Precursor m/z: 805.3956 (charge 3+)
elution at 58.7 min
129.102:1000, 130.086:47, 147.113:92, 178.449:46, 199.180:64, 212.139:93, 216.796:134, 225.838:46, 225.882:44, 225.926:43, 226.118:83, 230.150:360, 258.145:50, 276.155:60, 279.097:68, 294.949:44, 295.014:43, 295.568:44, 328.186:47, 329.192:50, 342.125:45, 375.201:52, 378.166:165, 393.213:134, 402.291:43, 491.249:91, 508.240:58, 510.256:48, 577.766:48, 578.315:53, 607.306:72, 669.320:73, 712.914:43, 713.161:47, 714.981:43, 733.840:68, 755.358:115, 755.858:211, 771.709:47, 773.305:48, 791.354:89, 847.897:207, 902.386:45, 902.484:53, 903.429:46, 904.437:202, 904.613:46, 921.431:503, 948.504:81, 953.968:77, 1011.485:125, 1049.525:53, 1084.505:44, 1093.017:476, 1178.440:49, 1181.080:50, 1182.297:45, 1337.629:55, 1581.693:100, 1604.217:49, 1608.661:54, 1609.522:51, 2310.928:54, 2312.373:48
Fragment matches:
129.102	y1-H2O
130.086	y1-NH3
147.113	y1
212.139	b2-H2O
230.150	b2
258.145	y2-H2O
276.155	y2
279.097	internal YD
328.186	internal DVI
375.201	b3-H2O
378.166	internal YDV
393.213	b3
491.249	internal YDVI
508.240	b4
510.256	y4
607.306	b5
669.320	y12++
733.840	y13++
771.709	y20+++
791.354	y14++
847.897	y15++
904.437	y16++
921.431	y8
948.504	b8
953.968	y17++
1011.485	y18++
1049.525	y9
1084.505	y19-NH3++
1093.017	y19++
1337.629	y12
1581.693	y14
Possible identities:
#1 TKYDVIIDESSNKPGEQSFEK (confidence 99%)
Modified residues: none
Elemental formula: C105H164N26O39
Mass error: +0.0 ppm
Intensity explained: 71%
Backbone bonds with an ion: 14 of 20
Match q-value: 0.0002
Observed mass: 2413.165 Da
Stretches of unproven order: S10-N12, P14-Q17, S18-F19

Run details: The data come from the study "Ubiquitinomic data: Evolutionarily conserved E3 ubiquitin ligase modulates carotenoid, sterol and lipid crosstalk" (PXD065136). The sample material stems from Phaffia rhodozyma. The proteins underwent trypsin digestion. Instrument = Q Exactive HF-X; fragmentation = HCD.